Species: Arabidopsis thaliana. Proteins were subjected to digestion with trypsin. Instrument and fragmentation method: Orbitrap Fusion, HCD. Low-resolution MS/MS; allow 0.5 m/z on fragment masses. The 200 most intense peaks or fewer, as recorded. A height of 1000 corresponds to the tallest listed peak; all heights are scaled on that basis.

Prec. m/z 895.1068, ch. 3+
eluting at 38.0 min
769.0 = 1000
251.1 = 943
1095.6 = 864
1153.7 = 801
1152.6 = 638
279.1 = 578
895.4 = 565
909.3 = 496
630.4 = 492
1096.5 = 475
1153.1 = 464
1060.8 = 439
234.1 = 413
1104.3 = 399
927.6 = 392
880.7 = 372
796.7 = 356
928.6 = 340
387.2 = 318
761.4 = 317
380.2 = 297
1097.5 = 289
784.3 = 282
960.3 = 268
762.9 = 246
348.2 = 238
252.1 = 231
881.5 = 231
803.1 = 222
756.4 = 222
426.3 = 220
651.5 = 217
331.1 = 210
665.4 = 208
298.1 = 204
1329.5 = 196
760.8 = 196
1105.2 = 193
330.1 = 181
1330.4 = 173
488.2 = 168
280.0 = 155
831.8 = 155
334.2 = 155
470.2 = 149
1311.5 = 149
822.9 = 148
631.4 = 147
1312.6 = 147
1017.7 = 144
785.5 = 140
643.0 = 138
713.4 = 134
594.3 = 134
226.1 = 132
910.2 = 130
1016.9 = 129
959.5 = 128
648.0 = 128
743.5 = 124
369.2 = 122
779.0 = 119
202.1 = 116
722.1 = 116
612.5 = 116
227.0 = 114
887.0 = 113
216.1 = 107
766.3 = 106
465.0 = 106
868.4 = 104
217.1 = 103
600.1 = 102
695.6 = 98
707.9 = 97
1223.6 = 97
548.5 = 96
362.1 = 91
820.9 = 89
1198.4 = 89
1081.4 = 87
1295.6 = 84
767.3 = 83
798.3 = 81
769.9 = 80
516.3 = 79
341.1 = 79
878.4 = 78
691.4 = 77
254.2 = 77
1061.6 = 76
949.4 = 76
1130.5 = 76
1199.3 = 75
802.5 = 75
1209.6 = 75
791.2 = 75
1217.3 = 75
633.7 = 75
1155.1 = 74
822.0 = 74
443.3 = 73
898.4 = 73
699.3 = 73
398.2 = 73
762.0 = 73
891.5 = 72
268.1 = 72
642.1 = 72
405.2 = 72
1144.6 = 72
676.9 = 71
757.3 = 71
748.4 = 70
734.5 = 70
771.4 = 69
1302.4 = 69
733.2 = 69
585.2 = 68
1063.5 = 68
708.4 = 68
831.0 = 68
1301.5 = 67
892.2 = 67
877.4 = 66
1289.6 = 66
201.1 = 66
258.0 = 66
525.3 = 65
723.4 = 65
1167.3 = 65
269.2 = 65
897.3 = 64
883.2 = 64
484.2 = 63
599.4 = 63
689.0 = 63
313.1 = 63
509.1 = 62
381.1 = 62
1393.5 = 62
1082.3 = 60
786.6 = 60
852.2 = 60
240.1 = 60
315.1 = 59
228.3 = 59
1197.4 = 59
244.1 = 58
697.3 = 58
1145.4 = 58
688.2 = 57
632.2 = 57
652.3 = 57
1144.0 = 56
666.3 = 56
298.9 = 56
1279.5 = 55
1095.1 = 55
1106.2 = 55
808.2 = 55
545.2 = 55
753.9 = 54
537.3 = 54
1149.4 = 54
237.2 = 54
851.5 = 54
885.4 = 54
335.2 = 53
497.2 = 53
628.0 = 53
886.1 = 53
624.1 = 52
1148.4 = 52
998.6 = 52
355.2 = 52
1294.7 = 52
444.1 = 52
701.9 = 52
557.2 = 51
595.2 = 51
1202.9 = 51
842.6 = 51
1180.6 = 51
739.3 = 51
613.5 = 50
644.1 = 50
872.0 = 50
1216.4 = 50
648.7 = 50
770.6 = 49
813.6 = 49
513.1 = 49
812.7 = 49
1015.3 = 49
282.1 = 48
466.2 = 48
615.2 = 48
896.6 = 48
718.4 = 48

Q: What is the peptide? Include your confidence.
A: DYTPSSDTGPAAPEAKPAPSLPKEEK (0.99)

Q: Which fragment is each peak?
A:
  405.2 y3
  630.4 y5
  743.5 y6
  927.6 y8
  998.6 y9
  1095.6 y10
  548.5 y10++
  1223.6 y11
  612.5 y11++
  1294.7 y12
  648.0 y12++
  761.4 y14++
  796.7 y15++
  880.7 y17++
  909.3 y18++
  959.5 y19++
  1016.9 y20++
  1060.8 y21++
  1104.3 y22++
  1152.6 y23++
  769.0 y23+++
  279.1 b2
  380.2 b3
  766.3 b7
  695.6 b14++
  387.2 y3-H2O
  251.1 a2
  381.1 b3 13C
  631.4 y5 13C
  1096.5 y10 13C

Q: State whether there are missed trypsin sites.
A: Cleavage was missed after K23, for a total of 1.

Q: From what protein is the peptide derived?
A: Dihydrolipoyllysine-residue acetyltransferase component 2 of pyruvate dehydrogenase complex, mitochondrial (At3g13930, Q8RWN9), residues 198 to 223; the same sequence is also encoded elsewhere (other genes: 3).

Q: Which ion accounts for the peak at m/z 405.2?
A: The signal at m/z 405.2 is annotated y3: the last 3 residues (EEK), charge 1+.

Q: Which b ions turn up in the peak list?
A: b2, b3, b7 and b14.